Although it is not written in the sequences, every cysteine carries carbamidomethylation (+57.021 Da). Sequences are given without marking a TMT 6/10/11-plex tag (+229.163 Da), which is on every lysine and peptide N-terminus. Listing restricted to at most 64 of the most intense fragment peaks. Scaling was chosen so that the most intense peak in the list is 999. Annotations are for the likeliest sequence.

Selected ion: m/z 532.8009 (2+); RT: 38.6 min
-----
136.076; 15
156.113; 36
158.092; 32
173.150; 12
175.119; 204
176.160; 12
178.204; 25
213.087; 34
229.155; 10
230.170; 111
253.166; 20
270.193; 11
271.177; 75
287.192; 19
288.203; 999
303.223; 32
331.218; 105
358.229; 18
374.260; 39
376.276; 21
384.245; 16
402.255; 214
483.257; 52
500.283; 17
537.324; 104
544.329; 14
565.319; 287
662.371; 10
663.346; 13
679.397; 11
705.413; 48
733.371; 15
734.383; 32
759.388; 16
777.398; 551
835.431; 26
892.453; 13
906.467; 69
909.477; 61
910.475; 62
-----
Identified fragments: Y immonium (136.076) | y1-NH3 (158.092) | y1 (175.119) | int. PD (213.087) | tag ion (230.170) | y2-H2O (270.193) | y2-NH3 (271.177) | y2 (288.203) | a1 (303.223) | b1 (331.218) | a2 (374.260) | b2-H2O (384.245) | b2 (402.255) | y4-NH3 (483.257) | y4 (500.283) | a3 (537.324) | b3 (565.319) | b4 (662.371) | y5 (663.346) | y6 (734.383) | b5-H2O (759.388) | b5 (777.398)
Peptide call: TAYPDIR
Match confidence: 0.99
Runners-up: none
Mods: only the fixed ones
Chemical formula: C45[13C]4H78N11[15N]O14
Observed mass: 1063.587 Da
Cleavage: one end was not made by the enzyme
Order not fixed by the main ion series: none

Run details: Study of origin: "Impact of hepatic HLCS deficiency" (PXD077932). Sample source (organism): Mus musculus. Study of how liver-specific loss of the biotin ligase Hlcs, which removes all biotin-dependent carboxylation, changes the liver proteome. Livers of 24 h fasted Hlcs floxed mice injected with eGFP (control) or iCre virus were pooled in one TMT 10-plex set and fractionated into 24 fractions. The sample: run type: fraction series; material: liver; genotype: Hlcs floxed; time: 24 h fasted; tmt mix: eGFP-injected control and iCre-injected Hlcs liver knockout; fraction: 20. Digestion: trypsin. Acquired on Orbitrap Fusion Lumos with HCD.